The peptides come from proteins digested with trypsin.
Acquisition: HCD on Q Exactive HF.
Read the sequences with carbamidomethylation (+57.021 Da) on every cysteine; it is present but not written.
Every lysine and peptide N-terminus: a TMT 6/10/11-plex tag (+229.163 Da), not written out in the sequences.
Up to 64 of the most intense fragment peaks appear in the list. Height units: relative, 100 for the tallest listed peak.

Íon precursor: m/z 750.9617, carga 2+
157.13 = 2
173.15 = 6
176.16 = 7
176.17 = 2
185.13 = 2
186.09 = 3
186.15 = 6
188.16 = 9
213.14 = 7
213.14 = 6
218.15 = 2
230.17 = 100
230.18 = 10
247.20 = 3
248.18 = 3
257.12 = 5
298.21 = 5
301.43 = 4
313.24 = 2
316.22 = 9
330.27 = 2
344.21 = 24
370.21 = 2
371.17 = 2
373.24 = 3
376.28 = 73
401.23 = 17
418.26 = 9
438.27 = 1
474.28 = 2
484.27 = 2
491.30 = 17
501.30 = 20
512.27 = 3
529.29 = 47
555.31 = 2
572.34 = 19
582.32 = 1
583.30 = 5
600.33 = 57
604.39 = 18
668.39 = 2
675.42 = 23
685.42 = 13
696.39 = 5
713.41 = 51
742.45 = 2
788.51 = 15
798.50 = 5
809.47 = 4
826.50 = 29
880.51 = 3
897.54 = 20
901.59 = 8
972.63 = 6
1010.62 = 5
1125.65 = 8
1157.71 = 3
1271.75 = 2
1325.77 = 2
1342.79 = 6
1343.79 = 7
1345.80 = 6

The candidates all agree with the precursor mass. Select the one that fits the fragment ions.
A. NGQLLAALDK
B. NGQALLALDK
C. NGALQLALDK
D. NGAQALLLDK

Select B (NGQALLALDK).

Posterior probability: 99%
Annotated peaks:
  157.13 internal AL-CO
  185.13 internal AL
  186.09 internal GQ
  230.17 whole tag
  257.12 internal GQA
  298.21 internal ALL
  316.22 a1
  344.21 b1
  370.21 internal GQAL
  373.24 a2
  376.28 y1
  401.23 b2
  474.28 y2-NH3
  491.30 y2
  501.30 a3
  512.27 b3-NH3
  529.29 b3
  572.34 a4
  582.32 b4-H2O
  583.30 b4-NH3
  600.33 b4
  604.39 y3
  675.42 y4
  685.42 a5
  696.39 b5-NH3
  713.41 b5
  742.45 p-NH3++
  788.51 y5
  798.50 a6
  809.47 b6-NH3
  826.50 b6
  880.51 b7-NH3
  897.54 b7
  901.59 y6
  972.63 y7
  1010.62 b8
  1125.65 b9
  1157.71 y9